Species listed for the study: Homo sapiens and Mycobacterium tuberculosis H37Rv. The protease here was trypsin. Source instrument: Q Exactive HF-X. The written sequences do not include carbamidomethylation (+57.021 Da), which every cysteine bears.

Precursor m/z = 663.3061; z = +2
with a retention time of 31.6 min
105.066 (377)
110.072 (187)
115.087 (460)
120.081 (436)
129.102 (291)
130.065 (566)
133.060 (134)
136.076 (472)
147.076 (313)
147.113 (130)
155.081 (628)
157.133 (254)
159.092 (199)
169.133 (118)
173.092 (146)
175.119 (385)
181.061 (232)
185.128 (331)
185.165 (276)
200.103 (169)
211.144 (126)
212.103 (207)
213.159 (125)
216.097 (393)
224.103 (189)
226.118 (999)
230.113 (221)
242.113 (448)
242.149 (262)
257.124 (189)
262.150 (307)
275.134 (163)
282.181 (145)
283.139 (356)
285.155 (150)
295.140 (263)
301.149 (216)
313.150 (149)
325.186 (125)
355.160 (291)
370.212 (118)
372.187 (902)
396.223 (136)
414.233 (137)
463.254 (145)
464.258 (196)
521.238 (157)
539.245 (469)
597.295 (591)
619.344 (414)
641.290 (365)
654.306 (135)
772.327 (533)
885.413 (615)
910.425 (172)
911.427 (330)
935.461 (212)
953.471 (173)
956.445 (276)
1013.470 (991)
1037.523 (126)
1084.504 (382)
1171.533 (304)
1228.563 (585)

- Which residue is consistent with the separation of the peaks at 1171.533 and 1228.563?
  Observed difference: 57.030. Matching residue: glycine (G). Residue mass: 57.021.

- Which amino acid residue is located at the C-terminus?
  Arginine [R].

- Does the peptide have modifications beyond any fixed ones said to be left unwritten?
  No, nothing to report.

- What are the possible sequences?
  PGSAGALMSYESR (prob. 0.90)

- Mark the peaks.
  imm Y (136.08) | b2 (155.08) | y1 (175.12) | int. AGA (200.10) | int. GSA (216.10) | b3-H2O (224.10) | b3 (242.11) | int. GAL (242.15) | y2 (262.15) | a4 (285.16) | b4-H2O (295.14) | b4 (313.15) | y5 (641.29) | parent-H2O++ (654.31) | y6 (772.33) | y7 (885.41) | y8 (956.45) | y9 (1013.47) | y10 (1084.50) | y11 (1171.53) | y12 (1228.56)

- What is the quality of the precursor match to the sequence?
  A theoretical m/z of 663.3114 puts the error at -7.9 ppm.

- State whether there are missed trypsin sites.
  Missed cleavages: none.

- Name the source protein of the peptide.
  Probable aldehyde dehydrogenase (Rv0458, P9WNY1, Mycobacterium tuberculosis), residues 7 to 19.

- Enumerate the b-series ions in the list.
  b2, b3 and b4.